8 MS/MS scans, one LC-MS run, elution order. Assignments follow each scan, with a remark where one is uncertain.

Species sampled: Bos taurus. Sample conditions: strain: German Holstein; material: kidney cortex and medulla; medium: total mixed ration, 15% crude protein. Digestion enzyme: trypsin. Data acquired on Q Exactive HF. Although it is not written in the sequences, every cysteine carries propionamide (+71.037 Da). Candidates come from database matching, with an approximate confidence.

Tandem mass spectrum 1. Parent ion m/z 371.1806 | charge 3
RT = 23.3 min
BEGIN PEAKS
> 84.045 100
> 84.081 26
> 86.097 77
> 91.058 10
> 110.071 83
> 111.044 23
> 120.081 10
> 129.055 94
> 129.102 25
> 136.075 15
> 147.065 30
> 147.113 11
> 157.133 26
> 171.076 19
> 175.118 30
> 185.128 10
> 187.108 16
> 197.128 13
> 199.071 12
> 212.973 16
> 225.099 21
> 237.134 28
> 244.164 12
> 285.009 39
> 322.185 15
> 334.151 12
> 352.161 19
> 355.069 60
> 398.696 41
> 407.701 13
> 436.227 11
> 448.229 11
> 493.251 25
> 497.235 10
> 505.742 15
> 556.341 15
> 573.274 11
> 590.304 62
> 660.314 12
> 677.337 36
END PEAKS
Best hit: TD(-h2o)VHSPGNFR - about even, 60%; alternatively T(-h2o)DVHSPGNFR - less likely, 15%
Interpreted peaks (first sequence):
BEGIN PEAKS
> 84.045 100 none
> 84.081 26 none
> 86.097 77 none
> 91.058 10 none
> 110.071 83 imm(H)
> 111.044 23 none
> 120.081 10 imm(F)
> 129.055 94 none
> 129.102 25 none
> 136.075 15 none
> 147.065 30 none
> 147.113 11 none
> 157.133 26 none
> 171.076 19 a2
> 175.118 30 y1
> 185.128 10 none
> 187.108 16 none
> 197.128 13 none
> 199.071 12 b2
> 212.973 16 none
> 225.099 21 none
> 237.134 28 none
> 244.164 12 none
> 285.009 39 none
> 322.185 15 y2
> 334.151 12 internal D(-h2o)VH
> 352.161 19 none
> 355.069 60 none
> 398.696 41 y7-18(2+)
> 407.701 13 y7(2+)
> 436.227 11 y3
> 448.229 11 y8-18(2+)
> 493.251 25 y4
> 497.235 10 y9-17(2+)
> 505.742 15 y9(2+)
> 556.341 15 none
> 573.274 11 y5-17
> 590.304 62 y5
> 660.314 12 y6-17
> 677.337 36 y6
END PEAKS

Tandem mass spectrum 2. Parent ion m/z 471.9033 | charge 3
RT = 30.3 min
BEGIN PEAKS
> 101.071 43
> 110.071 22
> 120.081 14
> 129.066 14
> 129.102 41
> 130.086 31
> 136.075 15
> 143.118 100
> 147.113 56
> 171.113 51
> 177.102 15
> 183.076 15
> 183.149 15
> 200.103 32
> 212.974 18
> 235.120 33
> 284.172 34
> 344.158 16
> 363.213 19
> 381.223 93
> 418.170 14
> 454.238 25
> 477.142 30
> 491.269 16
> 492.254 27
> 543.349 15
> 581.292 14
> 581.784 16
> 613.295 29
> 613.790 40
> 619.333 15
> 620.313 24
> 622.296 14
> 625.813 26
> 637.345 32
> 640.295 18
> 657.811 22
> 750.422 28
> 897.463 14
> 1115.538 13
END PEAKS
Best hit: VAQW(diox)M(ox)IQQPHK - highly likely, 90%
Bond coverage: 9 of 10; From protein: Adenosine kinase (ADK, A0AAA9RZ79)
Interpreted peaks:
BEGIN PEAKS
> 101.071 43 imm(Q)
> 110.071 22 imm(H)
> 120.081 14 none
> 129.066 14 none
> 129.102 41 y1-18
> 130.086 31 y1-17
> 136.075 15 none
> 143.118 100 a2
> 147.113 56 y1
> 171.113 51 b2
> 177.102 15 none
> 183.076 15 none
> 183.149 15 none
> 200.103 32 internal AQ
> 212.974 18 none
> 235.120 33 internal PH
> 284.172 34 y2
> 344.158 16 none
> 363.213 19 y3-18
> 381.223 93 y3
> 418.170 14 internal AQW(diox)
> 454.238 25 none
> 477.142 30 none
> 491.269 16 y4-18
> 492.254 27 y4-17
> 543.349 15 none
> 581.292 14 none
> 581.784 16 none
> 613.295 29 none
> 613.790 40 y9-17(2+)
> 619.333 15 none
> 620.313 24 y5-17
> 622.296 14 y9(2+)
> 625.813 26 y10-64(2+)
> 637.345 32 y5
> 640.295 18 none
> 657.811 22 y10(2+)
> 750.422 28 y6
> 897.463 14 y7
> 1115.538 13 y8
END PEAKS

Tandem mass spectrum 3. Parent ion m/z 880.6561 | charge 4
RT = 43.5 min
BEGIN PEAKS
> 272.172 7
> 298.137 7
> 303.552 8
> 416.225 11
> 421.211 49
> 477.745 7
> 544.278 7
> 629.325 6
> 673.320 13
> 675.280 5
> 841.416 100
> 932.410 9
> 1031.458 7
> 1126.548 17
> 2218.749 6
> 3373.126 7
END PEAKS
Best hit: VSEETESQQQWDTSKGEQVSQN(deam)GLPAEQGSPR at M+2 - highly likely, 90%
Bond coverage: 7 of 31; From protein: Spectrin beta chain (SPTBN1, A0A3Q1MXU7)
Interpreted peaks:
BEGIN PEAKS
> 272.172 7 y2
> 298.137 7 b3-18
> 303.552 8 none
> 416.225 11 y4
> 421.211 49 y8(2+)
> 477.745 7 none
> 544.278 7 y5
> 629.325 6 none
> 673.320 13 y6
> 675.280 5 b6
> 841.416 100 y8
> 932.410 9 none
> 1031.458 7 none
> 1126.548 17 y11
> 2218.749 6 none
> 3373.126 7 none
END PEAKS

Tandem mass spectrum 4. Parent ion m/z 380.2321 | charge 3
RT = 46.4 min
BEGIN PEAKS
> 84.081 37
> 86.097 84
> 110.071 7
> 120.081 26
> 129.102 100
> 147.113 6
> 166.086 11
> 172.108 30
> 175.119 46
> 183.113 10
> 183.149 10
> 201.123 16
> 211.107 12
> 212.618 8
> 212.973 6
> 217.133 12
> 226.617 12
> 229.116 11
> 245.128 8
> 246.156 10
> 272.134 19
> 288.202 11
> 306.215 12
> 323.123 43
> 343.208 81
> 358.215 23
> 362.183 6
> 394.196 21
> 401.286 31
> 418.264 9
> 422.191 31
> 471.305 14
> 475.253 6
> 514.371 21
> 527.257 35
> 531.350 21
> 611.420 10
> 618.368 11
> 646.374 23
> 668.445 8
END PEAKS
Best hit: RDPTGPLLLR at M+1 - almost certain, 99%
Bond coverage: 7 of 9; From protein: alpha-mannosidase (MAN2C1, F1MWT0)
Interpreted peaks:
BEGIN PEAKS
> 84.081 37 none
> 86.097 84 imm(L/I)
> 110.071 7 none
> 120.081 26 none
> 129.102 100 none
> 147.113 6 none
> 166.086 11 none
> 172.108 30 none
> 175.119 46 y1
> 183.113 10 none
> 183.149 10 none
> 201.123 16 none
> 211.107 12 none
> 212.618 8 none
> 212.973 6 none
> 217.133 12 none
> 226.617 12 b4-18(2+)
> 229.116 11 none
> 245.128 8 none
> 246.156 10 none
> 272.134 19 b2
> 288.202 11 y2
> 306.215 12 y5(2+)
> 323.123 43 none
> 343.208 81 none
> 358.215 23 none
> 362.183 6 none
> 394.196 21 none
> 401.286 31 y3
> 418.264 9 none
> 422.191 31 none
> 471.305 14 none
> 475.253 6 none
> 514.371 21 y4
> 527.257 35 b5
> 531.350 21 none
> 611.420 10 y5
> 618.368 11 none
> 646.374 23 none
> 668.445 8 y6
END PEAKS

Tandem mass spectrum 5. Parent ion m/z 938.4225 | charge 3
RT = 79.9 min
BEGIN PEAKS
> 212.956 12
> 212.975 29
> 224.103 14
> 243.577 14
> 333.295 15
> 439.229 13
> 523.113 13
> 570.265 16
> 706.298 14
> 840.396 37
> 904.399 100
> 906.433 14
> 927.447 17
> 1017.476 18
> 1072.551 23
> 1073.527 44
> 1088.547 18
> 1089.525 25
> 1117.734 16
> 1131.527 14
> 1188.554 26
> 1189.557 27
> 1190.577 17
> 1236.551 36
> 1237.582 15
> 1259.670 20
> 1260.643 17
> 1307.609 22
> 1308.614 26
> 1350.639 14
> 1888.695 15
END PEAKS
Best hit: FGDIHINEFYASTEGNIGFM(ox)NYTR at M+1 - about even, 60%; alternatively FGDIHIN(deam)EFYASTEGNIGFM(ox)NYTR - less likely, 25%
From protein: long-chain-fatty-acid--CoA ligase (SLC27A2, F1MQP2)
Interpreted peaks (first sequence):
BEGIN PEAKS
> 212.956 12 none
> 212.975 29 none
> 224.103 14 none
> 243.577 14 none
> 333.295 15 none
> 439.229 13 y3
> 523.113 13 none
> 570.265 16 b5
> 706.298 14 none
> 840.396 37 y7-64
> 904.399 100 y7
> 906.433 14 none
> 927.447 17 none
> 1017.476 18 y8
> 1072.551 23 none
> 1073.527 44 none
> 1088.547 18 none
> 1089.525 25 none
> 1117.734 16 none
> 1131.527 14 y9
> 1188.554 26 y10
> 1189.557 27 y10 isotope
> 1190.577 17 none
> 1236.551 36 b10
> 1237.582 15 none
> 1259.670 20 none
> 1260.643 17 none
> 1307.609 22 b11
> 1308.614 26 b11 isotope
> 1350.639 14 none
> 1888.695 15 none
END PEAKS

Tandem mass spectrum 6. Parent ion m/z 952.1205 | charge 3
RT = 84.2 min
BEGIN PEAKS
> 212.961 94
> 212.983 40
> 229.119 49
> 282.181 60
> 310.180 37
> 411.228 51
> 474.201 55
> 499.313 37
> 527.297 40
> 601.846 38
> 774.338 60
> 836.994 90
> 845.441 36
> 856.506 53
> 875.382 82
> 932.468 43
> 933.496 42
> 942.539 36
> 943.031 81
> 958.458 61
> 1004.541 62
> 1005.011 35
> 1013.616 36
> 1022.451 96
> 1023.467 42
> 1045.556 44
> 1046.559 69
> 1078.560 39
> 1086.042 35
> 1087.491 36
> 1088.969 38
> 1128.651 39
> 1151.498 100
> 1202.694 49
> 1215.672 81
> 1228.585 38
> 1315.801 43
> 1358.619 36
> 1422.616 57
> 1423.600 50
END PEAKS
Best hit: GLWGLVNNAGISTFGDVEFTSM(ox)ETYK at M+2 - more likely than not, 80%
Interpreted peaks:
BEGIN PEAKS
> 212.961 94 none
> 212.983 40 none
> 229.119 49 none
> 282.181 60 none
> 310.180 37 y2
> 411.228 51 y3
> 474.201 55 none
> 499.313 37 none
> 527.297 40 b5
> 601.846 38 none
> 774.338 60 y6
> 836.994 90 none
> 845.441 36 none
> 856.506 53 none
> 875.382 82 y7
> 932.468 43 none
> 933.496 42 none
> 942.539 36 none
> 943.031 81 none
> 958.458 61 y8-64
> 1004.541 62 none
> 1005.011 35 none
> 1013.616 36 none
> 1022.451 96 y8
> 1023.467 42 none
> 1045.556 44 none
> 1046.559 69 none
> 1078.560 39 b11-17
> 1086.042 35 none
> 1087.491 36 none
> 1088.969 38 none
> 1128.651 39 none
> 1151.498 100 y9
> 1202.694 49 none
> 1215.672 81 none
> 1228.585 38 none
> 1315.801 43 none
> 1358.619 36 y12-64
> 1422.616 57 y12
> 1423.600 50 none
END PEAKS

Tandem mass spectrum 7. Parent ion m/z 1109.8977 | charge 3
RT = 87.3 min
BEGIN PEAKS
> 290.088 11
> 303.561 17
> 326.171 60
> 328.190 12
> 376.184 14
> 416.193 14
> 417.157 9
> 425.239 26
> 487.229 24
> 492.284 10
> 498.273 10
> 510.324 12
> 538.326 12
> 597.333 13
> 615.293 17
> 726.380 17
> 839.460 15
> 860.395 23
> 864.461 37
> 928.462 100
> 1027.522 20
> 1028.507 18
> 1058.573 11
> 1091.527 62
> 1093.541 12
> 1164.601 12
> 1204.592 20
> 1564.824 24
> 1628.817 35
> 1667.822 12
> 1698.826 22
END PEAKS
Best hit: AAMAAAQSGTPGPVFVELPLDVLYPYFM(ox)VQK at M+1 - highly likely, 90%
Bond coverage: 8 of 30; From protein: 2-hydroxyacyl-CoA lyase 2 (ILVBL, A6QQT9)
Interpreted peaks:
BEGIN PEAKS
> 290.088 11 none
> 303.561 17 none
> 326.171 60 internal PLD
> 328.190 12 none
> 376.184 14 internal FVE
> 416.193 14 b5
> 417.157 9 none
> 425.239 26 internal PLDV
> 487.229 24 b6
> 492.284 10 none
> 498.273 10 none
> 510.324 12 none
> 538.326 12 none
> 597.333 13 internal PGPVFV
> 615.293 17 b7
> 726.380 17 none
> 839.460 15 none
> 860.395 23 b10
> 864.461 37 none
> 928.462 100 y7
> 1027.522 20 y8-64
> 1028.507 18 none
> 1058.573 11 none
> 1091.527 62 y8
> 1093.541 12 none
> 1164.601 12 none
> 1204.592 20 y9
> 1564.824 24 y13-64
> 1628.817 35 y13
> 1667.822 12 none
> 1698.826 22 b18
END PEAKS

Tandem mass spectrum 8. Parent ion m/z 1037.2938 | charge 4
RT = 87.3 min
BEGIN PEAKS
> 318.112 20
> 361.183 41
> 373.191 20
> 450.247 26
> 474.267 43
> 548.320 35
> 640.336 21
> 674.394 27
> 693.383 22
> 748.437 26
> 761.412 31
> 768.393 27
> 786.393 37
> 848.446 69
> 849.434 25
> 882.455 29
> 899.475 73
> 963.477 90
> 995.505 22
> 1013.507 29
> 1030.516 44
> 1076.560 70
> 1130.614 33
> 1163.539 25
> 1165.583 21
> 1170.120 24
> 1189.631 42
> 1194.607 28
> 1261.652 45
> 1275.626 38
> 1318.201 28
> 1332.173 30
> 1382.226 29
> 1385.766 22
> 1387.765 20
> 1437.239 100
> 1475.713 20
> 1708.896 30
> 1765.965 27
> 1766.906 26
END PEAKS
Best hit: QDLTQSLIMIQPILYSYSFHGPPEPVLLDSSSILADR at M+2 - highly likely, 90%
Bond coverage: 17 of 36; From protein: Protein transport protein Sec23B (SEC23B, Q3SZN2)
Interpreted peaks:
BEGIN PEAKS
> 318.112 20 none
> 361.183 41 y3
> 373.191 20 internal MIQ
> 450.247 26 none
> 474.267 43 y4
> 548.320 35 none
> 640.336 21 none
> 674.394 27 y6
> 693.383 22 y13(2+)
> 748.437 26 none
> 761.412 31 y7
> 768.393 27 b7-18
> 786.393 37 b7
> 848.446 69 y8
> 849.434 25 none
> 882.455 29 b8-17
> 899.475 73 b8
> 963.477 90 y9
> 995.505 22 none
> 1013.507 29 b9-17
> 1030.516 44 b9
> 1076.560 70 y10
> 1130.614 33 none
> 1163.539 25 none
> 1165.583 21 none
> 1170.120 24 none
> 1189.631 42 y11
> 1194.607 28 none
> 1261.652 45 none
> 1275.626 38 y23(2+)
> 1318.201 28 none
> 1332.173 30 y24(2+)
> 1382.226 29 none
> 1385.766 22 y13
> 1387.765 20 none
> 1437.239 100 y26(2+)
> 1475.713 20 none
> 1708.896 30 y16
> 1765.965 27 y17
> 1766.906 26 none
END PEAKS